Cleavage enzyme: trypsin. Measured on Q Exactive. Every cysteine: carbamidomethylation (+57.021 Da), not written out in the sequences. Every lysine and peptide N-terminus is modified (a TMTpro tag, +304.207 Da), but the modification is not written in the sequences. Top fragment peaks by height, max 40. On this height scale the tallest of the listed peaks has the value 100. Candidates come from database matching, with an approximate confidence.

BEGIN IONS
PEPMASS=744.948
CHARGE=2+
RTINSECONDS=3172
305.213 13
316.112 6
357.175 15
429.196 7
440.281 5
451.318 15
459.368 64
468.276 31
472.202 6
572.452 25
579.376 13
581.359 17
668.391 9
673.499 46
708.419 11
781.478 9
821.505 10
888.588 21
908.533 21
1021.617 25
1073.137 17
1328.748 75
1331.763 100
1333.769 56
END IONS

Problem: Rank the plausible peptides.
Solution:
  YLSLEQK (99%)

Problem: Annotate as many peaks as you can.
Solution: 305.21 [cleaved tag], 440.28 [a1], 451.32 [y1], 468.28 [b1], 579.38 [y2], 581.36 [b2], 668.39 [b3], 708.42 [y3], 781.48 [b4], 821.51 [y4], 908.53 [y5], 1021.62 [y6]